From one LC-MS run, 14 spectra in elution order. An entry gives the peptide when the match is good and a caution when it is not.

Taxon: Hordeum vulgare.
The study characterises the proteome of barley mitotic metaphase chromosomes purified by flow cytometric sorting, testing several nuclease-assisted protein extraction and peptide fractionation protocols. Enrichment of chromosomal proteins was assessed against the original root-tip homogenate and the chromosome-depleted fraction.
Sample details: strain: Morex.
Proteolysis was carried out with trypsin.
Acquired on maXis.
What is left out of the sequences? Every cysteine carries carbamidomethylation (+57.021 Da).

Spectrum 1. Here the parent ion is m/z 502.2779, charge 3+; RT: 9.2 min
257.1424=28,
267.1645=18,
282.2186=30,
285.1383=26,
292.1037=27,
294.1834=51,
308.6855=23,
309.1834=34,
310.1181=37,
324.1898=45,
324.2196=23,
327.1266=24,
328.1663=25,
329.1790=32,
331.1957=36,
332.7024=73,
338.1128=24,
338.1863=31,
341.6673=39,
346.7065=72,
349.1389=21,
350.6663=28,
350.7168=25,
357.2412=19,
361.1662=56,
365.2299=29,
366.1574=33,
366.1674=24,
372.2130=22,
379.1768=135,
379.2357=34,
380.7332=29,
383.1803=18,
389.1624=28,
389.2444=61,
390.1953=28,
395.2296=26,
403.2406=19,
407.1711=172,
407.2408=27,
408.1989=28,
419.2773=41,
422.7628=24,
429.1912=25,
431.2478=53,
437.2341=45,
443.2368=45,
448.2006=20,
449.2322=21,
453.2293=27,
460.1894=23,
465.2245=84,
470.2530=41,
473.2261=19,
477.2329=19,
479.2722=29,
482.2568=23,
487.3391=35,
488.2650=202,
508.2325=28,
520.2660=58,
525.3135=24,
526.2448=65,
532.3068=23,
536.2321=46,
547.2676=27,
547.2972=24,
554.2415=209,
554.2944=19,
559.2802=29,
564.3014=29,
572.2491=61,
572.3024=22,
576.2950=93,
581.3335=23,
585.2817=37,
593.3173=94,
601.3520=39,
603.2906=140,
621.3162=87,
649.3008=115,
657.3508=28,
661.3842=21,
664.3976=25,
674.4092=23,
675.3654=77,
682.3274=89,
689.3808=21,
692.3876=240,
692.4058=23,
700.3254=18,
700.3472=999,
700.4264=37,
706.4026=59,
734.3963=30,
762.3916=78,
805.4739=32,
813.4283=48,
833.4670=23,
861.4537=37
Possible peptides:
1) VKHNNVIPN[+0.9840]GHFK	99%
Ion assignments:
294.1834,y2 +FK
431.2478,y3 +H
488.2650,y4 +G
603.2906,y5 +N[+0.9840]
700.3472,y6 +P
813.4283,y7 +I
365.2299,b3 +VKH
479.2722,b4 +N
593.3173,b5 +N
692.3876,b6 +V
805.4739,b7 +I
403.2406,b7^2+
470.2530,y4-H2O
576.2950,b5-NH3
675.3654,b6-NH3
338.1863,b6-NH3^2+
664.3976,a6
310.1181,int N[+0.9840]GH
328.1663,int NNV
366.1574,int HNN
407.1711,int PN[+0.9840]GH
465.2245,int HNNV
554.2415,int PN[+0.9840]GHF

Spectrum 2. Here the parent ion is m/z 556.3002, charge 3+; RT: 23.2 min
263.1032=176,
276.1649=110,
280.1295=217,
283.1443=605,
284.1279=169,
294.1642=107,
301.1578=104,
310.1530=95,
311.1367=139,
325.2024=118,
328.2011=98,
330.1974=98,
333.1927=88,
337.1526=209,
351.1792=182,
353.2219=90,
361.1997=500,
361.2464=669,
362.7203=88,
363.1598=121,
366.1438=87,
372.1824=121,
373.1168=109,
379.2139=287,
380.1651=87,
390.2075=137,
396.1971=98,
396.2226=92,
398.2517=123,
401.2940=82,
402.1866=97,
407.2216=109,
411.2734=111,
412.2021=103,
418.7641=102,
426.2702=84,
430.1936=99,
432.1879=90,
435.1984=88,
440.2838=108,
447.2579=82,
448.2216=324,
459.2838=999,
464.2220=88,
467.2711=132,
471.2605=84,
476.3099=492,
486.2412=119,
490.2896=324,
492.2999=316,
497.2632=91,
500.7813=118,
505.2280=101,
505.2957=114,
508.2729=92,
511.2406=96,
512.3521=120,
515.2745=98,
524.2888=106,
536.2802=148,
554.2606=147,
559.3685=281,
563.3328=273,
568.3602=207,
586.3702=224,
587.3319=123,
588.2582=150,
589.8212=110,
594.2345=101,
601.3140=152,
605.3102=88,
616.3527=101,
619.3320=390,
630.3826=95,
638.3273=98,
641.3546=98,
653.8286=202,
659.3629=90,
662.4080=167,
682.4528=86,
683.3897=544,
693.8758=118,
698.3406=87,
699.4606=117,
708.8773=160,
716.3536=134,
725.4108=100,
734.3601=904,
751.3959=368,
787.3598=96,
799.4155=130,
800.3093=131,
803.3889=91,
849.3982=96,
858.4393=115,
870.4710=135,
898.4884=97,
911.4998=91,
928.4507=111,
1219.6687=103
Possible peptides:
1) HIQLAVRN[+0.9840]DEELTK	99%
Ion assignments:
361.2464,y3 +LTK
490.2896,y4 +E
619.3320,y5 +E
734.3601,y6 +D
849.3982,y7 +N[+0.9840]
708.8773,y12^2+
379.2139,b3 +HIQ
492.2999,b4 +L
563.3328,b5 +A
662.4080,b6 +V
467.2711,b8^2+ +RN[+0.9840]
653.8286,b11^2+ +DEE
601.3140,y5-H2O
301.1578,y5-H2O^2+
716.3536,y6-H2O
361.1997,b3-H2O
372.1824,int EEL

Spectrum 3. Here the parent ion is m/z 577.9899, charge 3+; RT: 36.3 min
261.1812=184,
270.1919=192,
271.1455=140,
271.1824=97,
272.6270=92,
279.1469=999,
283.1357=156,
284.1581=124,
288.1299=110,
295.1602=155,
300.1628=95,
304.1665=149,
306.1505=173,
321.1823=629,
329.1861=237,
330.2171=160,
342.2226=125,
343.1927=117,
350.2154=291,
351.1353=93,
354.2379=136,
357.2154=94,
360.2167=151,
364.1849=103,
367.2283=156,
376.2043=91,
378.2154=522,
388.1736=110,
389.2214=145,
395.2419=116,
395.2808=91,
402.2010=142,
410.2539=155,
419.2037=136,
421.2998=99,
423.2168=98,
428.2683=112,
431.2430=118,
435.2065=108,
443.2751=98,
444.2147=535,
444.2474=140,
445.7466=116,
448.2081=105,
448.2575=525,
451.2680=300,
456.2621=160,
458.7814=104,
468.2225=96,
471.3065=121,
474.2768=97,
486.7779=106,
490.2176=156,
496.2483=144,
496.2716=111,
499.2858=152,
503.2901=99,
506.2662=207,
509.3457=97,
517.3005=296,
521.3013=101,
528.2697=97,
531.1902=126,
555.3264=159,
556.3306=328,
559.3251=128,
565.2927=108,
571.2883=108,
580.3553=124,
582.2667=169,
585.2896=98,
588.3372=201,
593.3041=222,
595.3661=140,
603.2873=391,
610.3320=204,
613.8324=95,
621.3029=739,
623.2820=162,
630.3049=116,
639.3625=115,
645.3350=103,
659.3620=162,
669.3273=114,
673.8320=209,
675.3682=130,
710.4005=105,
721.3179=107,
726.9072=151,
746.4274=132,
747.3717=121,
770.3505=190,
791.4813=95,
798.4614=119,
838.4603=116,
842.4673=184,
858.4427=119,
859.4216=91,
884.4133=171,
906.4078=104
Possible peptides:
1) [+27.9949]-HIVQDLRPEVPVSSK	85%
Ion assignments:
321.1823,y3 +SSK
517.3005,y5 +PV
842.4673,y8 +PEV
556.3306,y10^2+ +LR
279.1469,b2 +[+27.9949]-HI
378.2154,b3 +V
621.3029,b5 +QD
445.7466,b7^2+ +LR
499.2858,y5-H2O
603.2873,b5-H2O
593.3041,a5

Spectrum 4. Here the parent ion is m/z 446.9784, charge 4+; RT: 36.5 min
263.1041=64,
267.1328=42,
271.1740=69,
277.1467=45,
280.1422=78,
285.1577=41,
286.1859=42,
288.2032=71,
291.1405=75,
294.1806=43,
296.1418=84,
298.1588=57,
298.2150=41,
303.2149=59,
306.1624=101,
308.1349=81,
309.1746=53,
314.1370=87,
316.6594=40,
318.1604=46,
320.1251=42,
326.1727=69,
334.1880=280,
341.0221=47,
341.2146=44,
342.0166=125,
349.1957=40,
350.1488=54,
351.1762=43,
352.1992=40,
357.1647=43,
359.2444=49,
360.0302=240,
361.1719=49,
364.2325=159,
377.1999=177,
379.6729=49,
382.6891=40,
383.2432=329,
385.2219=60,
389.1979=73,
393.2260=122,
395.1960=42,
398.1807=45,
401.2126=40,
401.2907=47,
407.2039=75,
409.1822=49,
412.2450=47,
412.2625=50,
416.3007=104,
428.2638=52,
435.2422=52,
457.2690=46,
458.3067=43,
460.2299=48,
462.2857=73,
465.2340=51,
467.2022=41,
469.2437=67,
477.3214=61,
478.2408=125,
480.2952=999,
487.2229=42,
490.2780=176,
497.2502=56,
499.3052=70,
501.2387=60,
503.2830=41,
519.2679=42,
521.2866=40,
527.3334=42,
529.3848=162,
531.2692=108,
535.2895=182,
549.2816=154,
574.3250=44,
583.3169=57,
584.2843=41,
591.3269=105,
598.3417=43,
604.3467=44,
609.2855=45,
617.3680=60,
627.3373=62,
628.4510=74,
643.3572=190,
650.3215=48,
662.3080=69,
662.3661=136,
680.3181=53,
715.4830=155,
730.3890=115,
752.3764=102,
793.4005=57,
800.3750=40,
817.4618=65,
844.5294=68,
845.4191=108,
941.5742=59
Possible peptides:
1) MATPHAALFDSYPHVK	99%
Ion assignments:
383.2432,y3 +HVK
480.2952,y4 +P
643.3572,y5 +Y
730.3890,y6 +S
845.4191,y7 +D
609.2855,b6
680.3181,b7 +A
793.4005,b8 +L
462.2857,y4-H2O
296.1418,b6-H2O^2+
662.3080,b7-H2O
280.1422,int HAA
334.1880,int PHV
393.2260,int HAAL
398.1807,int YPH
407.2039,int ATPH
490.2780,int PHAAL
497.2502,int YPHV

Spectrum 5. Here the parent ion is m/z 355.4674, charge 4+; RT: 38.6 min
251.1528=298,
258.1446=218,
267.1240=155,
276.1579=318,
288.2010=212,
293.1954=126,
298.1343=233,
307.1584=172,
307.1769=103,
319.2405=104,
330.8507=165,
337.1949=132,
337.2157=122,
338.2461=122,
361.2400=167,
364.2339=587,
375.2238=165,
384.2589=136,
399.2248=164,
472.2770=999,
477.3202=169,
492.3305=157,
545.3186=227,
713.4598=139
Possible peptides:
1) DNLLLHLKPVEK	85%
Ion assignments:
276.1579,y2 +EK
375.2238,y3 +V
472.2770,y4 +P
713.4598,y6 +LK
258.1446,y2-H2O
364.2339,int LLH
477.3202,int LLLH
492.3305,int LHLK

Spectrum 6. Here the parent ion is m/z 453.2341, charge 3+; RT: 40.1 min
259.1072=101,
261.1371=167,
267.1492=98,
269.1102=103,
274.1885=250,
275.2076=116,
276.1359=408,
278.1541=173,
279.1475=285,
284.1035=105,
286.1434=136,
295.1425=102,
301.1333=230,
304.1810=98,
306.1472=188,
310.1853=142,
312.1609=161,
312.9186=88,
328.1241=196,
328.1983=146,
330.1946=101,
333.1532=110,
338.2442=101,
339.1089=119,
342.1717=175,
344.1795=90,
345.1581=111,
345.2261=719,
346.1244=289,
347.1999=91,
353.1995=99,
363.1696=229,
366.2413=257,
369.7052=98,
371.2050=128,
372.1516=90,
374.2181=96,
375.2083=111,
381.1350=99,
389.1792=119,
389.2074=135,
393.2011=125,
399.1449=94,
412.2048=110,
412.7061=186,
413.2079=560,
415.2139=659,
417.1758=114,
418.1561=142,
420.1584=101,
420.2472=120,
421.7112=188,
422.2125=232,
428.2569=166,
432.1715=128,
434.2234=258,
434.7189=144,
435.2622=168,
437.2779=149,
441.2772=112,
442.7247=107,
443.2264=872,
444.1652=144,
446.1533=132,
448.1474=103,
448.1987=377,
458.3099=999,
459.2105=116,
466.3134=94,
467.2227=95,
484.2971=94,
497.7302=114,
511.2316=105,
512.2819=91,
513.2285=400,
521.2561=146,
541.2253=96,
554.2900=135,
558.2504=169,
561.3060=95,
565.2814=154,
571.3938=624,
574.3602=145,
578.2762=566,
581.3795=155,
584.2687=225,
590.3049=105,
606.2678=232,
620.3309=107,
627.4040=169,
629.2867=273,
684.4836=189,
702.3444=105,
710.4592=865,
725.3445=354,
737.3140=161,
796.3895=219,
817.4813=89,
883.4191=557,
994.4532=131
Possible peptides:
1) VVFQSAFYHMK via the M+1 peak	99%
Ion assignments:
278.1541,y2 +MK
415.2139,y3 +H
578.2762,y4 +Y
725.3445,y5 +F
363.1696,y5^2+
796.3895,y6 +A
883.4191,y7 +S
561.3060,b5
994.4532,y8-NH3
497.7302,y8-NH3^2+
328.1983,b3-H2O

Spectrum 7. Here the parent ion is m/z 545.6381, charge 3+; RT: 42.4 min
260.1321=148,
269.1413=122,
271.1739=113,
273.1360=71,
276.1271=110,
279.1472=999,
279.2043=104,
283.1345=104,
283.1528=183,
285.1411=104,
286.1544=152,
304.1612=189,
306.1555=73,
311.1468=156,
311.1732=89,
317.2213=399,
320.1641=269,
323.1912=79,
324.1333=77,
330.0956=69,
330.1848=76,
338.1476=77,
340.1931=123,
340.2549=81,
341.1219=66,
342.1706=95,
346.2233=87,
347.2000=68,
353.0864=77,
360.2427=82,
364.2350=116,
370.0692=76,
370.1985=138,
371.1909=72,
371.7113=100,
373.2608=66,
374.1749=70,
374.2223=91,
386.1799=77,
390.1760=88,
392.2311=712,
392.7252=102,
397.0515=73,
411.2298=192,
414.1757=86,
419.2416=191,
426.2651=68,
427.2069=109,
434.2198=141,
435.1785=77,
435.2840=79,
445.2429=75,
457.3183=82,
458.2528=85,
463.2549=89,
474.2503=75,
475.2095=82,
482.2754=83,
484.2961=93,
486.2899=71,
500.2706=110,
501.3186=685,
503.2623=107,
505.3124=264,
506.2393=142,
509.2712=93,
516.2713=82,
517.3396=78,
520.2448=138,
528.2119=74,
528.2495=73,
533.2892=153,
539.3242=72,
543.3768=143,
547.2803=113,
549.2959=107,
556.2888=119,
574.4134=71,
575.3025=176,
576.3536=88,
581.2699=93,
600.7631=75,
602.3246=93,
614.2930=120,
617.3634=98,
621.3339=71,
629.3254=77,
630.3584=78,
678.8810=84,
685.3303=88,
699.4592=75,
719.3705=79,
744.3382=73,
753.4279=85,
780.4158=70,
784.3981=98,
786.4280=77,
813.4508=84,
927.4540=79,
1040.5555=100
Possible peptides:
1) [+27.9949]-HLLLAVRNDEELGK	35%
Ion assignments:
317.2213,y3 +LGK
575.3025,y5 +EE
678.8810,y12^2+
279.1472,b2 +[+27.9949]-HL
392.2311,b3 +L
505.3124,b4 +L
576.3536,b5 +A
374.2223,b3-H2O
364.2350,a3
386.1799,int RND

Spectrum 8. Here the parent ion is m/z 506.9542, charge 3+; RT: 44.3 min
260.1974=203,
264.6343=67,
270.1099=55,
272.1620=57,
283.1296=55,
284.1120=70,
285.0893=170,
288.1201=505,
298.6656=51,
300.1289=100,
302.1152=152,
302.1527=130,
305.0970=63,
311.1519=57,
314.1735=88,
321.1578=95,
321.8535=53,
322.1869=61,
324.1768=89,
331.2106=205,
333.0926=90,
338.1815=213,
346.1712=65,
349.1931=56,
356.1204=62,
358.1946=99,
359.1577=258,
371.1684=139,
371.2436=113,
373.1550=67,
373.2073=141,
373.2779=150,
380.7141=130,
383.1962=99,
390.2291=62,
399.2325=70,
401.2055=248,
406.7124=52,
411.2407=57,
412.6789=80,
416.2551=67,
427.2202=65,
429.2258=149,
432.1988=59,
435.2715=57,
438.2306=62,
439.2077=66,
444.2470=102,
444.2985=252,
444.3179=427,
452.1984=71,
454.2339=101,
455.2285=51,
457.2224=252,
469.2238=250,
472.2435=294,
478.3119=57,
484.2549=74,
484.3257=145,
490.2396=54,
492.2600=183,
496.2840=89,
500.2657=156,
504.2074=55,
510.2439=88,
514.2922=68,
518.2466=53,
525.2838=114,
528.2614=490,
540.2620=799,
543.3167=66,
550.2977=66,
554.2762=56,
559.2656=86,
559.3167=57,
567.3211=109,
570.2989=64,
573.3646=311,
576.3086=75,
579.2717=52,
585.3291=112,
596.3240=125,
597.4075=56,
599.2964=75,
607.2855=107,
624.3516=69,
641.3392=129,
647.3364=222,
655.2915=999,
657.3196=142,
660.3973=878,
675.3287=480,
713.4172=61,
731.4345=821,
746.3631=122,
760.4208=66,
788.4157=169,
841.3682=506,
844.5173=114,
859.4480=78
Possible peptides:
1) [+27.9949]-KYHAFLASEAIIK	70%
2) K[+27.9949]YHAFLASEAIIK	15%
The peaks do not settle the modification site.
Ion assignments for the leading candidate:
260.1974,y2 +IK
373.2779,y3 +I
444.3179,y4 +A
573.3646,y5 +E
660.3973,y6 +S
731.4345,y7 +A
844.5173,y8 +L
457.2224,b3 +[+27.9949]-KYH
528.2614,b4 +A
264.6343,b4^2+
675.3287,b5 +F
788.4157,b6 +L
859.4480,b7 +A
322.1869,y6-NH3^2+
713.4172,y7-H2O
302.1527,b2-H2O
439.2077,b3-H2O
510.2439,b4-H2O
657.3196,b5-H2O
429.2258,a3
500.2657,a4
647.3364,a5
760.4208,a6
270.1099,int ASE-H2O
272.1620,int LAS
288.1201,int ASE
314.1735,int EAI
359.1577,int ASEA
401.2055,int LASE

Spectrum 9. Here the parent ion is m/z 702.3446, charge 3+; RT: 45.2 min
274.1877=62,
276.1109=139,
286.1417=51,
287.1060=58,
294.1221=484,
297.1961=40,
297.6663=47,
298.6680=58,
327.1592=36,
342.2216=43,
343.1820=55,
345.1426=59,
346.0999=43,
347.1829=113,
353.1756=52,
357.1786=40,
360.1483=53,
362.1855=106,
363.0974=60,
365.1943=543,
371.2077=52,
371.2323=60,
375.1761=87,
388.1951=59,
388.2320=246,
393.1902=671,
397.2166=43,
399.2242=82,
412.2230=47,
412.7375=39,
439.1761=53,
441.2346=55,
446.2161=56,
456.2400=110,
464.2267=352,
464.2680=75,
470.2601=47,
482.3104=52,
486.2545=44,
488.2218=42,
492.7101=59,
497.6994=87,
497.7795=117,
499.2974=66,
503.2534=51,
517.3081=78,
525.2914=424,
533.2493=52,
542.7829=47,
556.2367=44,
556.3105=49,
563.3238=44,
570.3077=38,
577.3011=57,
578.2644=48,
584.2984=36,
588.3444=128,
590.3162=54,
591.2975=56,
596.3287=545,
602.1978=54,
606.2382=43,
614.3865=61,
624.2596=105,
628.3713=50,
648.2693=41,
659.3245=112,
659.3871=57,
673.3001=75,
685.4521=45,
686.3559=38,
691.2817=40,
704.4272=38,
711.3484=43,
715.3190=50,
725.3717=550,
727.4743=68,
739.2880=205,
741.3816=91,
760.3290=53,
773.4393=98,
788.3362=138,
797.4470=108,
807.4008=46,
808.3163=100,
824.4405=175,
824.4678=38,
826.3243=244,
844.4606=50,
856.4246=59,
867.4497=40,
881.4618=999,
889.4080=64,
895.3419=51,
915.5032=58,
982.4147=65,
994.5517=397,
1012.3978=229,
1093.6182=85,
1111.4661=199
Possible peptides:
1) [+27.9949]-HAGVACDSWVLGVEAHNVR	90%
Ion assignments:
274.1877,y2 +VR
388.2320,y3 +N
525.2914,y4 +H
596.3287,y5 +A
298.6680,y5^2+
725.3717,y6 +E
824.4405,y7 +V
881.4618,y8 +G
441.2346,y8^2+
994.5517,y9 +L
497.7795,y9^2+
1093.6182,y10 +V
741.3816,y13^2+ +DSW
294.1221,b3 +[+27.9949]-HAG
393.1902,b4 +V
464.2267,b5 +A
624.2596,b6 +C
739.2880,b7 +D
826.3243,b8 +S
1012.3978,b9 +W
1111.4661,b10 +V
556.2367,b10^2+
371.2077,y3-NH3
276.1109,b3-H2O
375.1761,b4-H2O
446.2161,b5-H2O
497.6994,b9-H2O^2+
365.1943,a4
286.1417,int GVE
357.1786,int GVEA
363.0974,int CDS
399.2242,int LGVE

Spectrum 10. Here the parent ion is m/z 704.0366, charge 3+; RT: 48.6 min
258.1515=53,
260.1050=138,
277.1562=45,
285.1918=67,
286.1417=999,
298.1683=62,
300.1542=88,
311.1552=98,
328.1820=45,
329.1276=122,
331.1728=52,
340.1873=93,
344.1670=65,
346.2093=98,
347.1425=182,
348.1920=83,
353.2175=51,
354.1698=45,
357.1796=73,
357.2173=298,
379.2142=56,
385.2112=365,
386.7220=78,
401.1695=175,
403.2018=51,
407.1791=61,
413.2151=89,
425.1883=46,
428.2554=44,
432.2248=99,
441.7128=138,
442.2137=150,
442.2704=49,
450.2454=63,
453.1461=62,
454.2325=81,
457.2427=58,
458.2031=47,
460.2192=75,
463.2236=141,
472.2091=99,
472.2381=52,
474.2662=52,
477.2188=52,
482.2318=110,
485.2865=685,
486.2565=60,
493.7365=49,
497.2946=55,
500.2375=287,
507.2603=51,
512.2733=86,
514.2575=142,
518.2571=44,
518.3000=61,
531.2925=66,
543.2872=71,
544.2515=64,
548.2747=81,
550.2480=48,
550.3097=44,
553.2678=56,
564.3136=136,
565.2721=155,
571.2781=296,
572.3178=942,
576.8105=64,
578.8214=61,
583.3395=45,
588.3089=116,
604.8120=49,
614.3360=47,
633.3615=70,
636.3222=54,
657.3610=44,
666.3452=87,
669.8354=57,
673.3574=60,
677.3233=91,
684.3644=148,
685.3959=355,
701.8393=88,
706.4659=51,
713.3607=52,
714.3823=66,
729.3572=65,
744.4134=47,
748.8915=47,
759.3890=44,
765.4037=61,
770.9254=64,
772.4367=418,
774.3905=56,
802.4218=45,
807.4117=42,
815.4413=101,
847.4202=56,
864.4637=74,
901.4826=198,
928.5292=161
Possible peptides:
1) MQSLAGLHADALESLSPNVR via the M+1 peak	99%
Ion assignments:
485.2865,y4
572.3178,y5 +S
685.3959,y6 +L
772.4367,y7 +S
386.7220,y7^2+
901.4826,y8 +E
636.3222,y12^2+
260.1050,b2 +MQ
347.1425,b3 +S
460.2192,b4 +L
548.2747,b11^2+
604.8120,b12^2+ +L
329.1276,b3-H2O
442.2137,b4-H2O
379.2142,int AGLH
385.2112,int SLSP

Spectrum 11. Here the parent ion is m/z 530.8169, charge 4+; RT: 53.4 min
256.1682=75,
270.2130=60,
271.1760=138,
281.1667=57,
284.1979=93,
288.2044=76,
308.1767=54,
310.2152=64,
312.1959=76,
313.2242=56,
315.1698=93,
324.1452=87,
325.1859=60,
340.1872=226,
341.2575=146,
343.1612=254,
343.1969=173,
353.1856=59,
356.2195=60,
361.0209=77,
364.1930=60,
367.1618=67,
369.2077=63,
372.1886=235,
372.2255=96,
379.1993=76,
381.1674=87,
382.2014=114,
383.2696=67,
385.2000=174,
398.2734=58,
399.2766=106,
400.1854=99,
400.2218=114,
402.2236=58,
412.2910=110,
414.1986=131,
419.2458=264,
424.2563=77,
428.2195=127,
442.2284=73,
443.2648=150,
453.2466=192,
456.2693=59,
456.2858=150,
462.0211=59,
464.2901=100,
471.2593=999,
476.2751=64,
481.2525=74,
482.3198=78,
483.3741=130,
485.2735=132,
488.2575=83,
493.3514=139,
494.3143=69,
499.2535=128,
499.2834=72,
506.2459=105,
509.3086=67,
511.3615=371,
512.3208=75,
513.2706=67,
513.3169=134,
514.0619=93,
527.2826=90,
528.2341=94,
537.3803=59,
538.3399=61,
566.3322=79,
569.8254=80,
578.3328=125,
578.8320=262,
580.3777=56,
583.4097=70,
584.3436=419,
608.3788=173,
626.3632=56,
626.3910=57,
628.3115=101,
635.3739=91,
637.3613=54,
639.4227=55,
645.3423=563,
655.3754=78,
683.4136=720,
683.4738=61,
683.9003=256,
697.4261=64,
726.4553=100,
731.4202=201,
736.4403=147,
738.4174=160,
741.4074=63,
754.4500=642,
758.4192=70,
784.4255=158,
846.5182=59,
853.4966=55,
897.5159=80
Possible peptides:
1) GLIKVN[+0.9840]GAPIELIRPEMLR	98%
Ion assignments:
288.2044,y2 +LR
419.2458,y3 +M
645.3423,y5 +PE
578.8320,y9^2+
635.3739,y10^2+ +I
683.9003,y11^2+ +P
456.2693,y11^3+
284.1979,b3 +GLI
412.2910,b4 +K
511.3615,b5 +V
626.3910,b6 +N[+0.9840]
683.4136,b7 +G
754.4500,b8 +A
271.1760,y2-NH3
402.2236,y3-NH3
628.3115,y5-NH3
569.8254,y9-H2O^2+
626.3632,y10-H2O^2+
493.3514,b5-H2O
608.3788,b6-H2O
736.4403,b8-H2O
726.4553,a8
340.1872,int PIE
341.2575,int IKV
343.1612,int VN[+0.9840]GA
343.1969,int KVN[+0.9840]
356.2195,int IEL
400.2218,int KVN[+0.9840]G
456.2858,int IKVN[+0.9840]
512.3208,int ELIR

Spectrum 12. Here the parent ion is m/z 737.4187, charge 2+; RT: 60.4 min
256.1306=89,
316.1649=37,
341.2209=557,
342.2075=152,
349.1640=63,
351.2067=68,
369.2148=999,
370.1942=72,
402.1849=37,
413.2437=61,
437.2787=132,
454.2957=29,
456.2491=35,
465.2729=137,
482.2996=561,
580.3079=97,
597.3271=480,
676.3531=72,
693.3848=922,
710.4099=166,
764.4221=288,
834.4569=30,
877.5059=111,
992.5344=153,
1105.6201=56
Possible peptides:
1) [+27.9949]-LNLLDLAPGGHLGR	90%
Ion assignments:
693.3848,y7
764.4221,y8 +A
877.5059,y9 +L
1105.6201,y11 +LD
256.1306,b2 +[+27.9949]-LN
369.2148,b3 +L
482.2996,b4 +L
597.3271,b5 +D
710.4099,b6 +L
992.5344,b10
676.3531,y7-NH3
351.2067,b3-H2O
465.2729,b4-NH3
580.3079,b5-NH3
341.2209,a3
349.1640,int PGGH
413.2437,int LDLA
456.2491,int NLLD

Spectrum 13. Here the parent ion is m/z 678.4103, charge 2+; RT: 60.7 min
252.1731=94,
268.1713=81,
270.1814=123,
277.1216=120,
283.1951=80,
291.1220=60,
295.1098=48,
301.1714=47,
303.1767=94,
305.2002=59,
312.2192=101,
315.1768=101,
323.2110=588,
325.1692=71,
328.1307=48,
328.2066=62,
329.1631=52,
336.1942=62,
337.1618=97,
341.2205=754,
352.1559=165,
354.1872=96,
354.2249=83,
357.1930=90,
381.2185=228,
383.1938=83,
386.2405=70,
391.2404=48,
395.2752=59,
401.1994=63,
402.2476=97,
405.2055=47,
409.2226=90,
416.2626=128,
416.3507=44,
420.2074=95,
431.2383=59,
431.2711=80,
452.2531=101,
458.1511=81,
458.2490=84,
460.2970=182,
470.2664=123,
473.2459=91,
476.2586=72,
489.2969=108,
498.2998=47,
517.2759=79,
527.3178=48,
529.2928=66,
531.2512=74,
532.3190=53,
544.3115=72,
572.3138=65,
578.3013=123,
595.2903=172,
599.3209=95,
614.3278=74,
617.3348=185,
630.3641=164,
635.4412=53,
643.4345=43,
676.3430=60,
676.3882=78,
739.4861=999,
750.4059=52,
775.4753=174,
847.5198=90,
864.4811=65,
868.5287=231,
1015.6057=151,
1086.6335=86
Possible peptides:
1) [+27.9949]-LKAFEPILLAGR	85%
Ion assignments:
303.1767,y3 +AGR
416.2626,y4 +L
739.4861,y7 +PIL
868.5287,y8 +E
1015.6057,y9 +F
1086.6335,y10 +A
270.1814,b2 +[+27.9949]-LK
341.2205,b3 +A
617.3348,b5 +FE
527.3178,b9^2+
252.1731,b2-H2O
323.2110,b3-H2O
599.3209,b5-H2O
277.1216,int FE

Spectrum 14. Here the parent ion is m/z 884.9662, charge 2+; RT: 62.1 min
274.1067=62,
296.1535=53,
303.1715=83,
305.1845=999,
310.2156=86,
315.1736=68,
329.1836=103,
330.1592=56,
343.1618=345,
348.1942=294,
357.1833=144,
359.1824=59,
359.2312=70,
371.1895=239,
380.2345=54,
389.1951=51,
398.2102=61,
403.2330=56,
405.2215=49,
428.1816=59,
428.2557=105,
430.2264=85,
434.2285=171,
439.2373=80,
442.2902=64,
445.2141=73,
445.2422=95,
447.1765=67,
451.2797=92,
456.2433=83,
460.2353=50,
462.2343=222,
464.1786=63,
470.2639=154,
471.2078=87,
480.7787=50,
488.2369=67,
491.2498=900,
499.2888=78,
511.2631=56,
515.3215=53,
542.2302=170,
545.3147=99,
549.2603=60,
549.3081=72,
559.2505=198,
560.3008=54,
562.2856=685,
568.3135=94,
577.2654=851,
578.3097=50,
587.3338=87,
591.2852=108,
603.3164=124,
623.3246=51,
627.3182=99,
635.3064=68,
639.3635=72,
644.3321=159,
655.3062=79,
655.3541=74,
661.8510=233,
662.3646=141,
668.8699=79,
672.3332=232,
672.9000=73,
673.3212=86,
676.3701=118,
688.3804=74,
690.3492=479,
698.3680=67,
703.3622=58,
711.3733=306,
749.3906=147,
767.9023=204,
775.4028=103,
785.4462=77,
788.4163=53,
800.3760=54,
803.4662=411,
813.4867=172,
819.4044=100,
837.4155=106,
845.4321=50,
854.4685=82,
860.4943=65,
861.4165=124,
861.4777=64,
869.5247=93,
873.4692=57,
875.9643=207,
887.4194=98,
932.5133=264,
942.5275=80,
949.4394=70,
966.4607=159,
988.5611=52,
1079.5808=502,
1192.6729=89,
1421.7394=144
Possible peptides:
1) SFINDIFEKLAGESAK	99%
Ion assignments:
305.1845,y3 +SAK
434.2285,y4 +E
491.2498,y5 +G
562.2856,y6 +A
803.4662,y8 +KL
932.5133,y9 +E
1079.5808,y10 +F
1192.6729,y11 +I
1421.7394,y13 +ND
711.3733,y13^2+
348.1942,b3 +SFI
462.2343,b4 +N
577.2654,b5 +D
690.3492,b6 +I
837.4155,b7 +F
966.4607,b8 +E
445.2141,b4-NH3
559.2505,b5-H2O
672.3332,b6-H2O
673.3212,b6-NH3
819.4044,b7-H2O
949.4394,b8-NH3
875.9643,p-H2O^2+
274.1067,int GES
343.1618,int IND